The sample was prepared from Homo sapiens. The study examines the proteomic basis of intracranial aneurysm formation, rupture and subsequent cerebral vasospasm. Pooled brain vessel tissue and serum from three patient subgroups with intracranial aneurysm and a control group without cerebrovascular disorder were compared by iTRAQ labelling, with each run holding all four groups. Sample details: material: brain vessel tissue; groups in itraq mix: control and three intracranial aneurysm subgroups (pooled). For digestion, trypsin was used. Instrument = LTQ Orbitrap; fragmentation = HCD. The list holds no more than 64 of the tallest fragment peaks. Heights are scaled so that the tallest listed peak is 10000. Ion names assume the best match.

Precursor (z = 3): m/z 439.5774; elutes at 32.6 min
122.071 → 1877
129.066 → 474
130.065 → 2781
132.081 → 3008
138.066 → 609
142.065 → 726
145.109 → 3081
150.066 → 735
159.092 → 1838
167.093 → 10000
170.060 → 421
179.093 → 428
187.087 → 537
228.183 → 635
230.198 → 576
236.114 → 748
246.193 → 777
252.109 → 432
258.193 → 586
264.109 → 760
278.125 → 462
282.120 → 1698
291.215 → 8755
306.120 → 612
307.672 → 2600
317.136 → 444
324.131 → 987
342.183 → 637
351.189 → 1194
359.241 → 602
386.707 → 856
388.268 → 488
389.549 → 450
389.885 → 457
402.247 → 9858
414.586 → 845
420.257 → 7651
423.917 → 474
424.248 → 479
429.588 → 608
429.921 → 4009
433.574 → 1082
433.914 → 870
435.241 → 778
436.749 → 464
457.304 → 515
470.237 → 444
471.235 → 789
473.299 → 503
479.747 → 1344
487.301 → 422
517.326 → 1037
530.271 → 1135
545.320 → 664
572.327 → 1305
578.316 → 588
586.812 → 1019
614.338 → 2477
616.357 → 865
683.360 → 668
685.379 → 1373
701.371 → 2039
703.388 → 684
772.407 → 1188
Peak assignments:
y1 291.215
y2 420.257
y3 614.338
y3++ 307.672
y4 701.371
y4++ 351.189
y5 772.407
y5++ 386.707
y6++ 479.747
y7++ 530.271
b1 258.193
b2 359.241
b3 545.320
b4 616.357
b5 703.388
y2-H2O 402.247
y4-H2O 683.360
y4-H2O++ 342.183
y6-NH3++ 471.235
b5-H2O 685.379
a1 230.198
a3 517.326
p-H2O+++ 433.574
int. SH(cam)-H2O 264.109
int. SH(cam) 282.120
int. H(cam)E-H2O 306.120
int. H(cam)E 324.131
immonium W 159.092
whole tag 145.109
Leading candidate: (itraq4)-LTWASH(cam)EK(itraq4) 90%
Theoretical neutral mass: 1315.7128 Da
Error: -1.9 ppm
Matched intensity: 59%
Cleavages seen: 7 of 7
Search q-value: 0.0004
Measured neutral mass: 1315.710 Da
Residues whose order the peaks leave open: none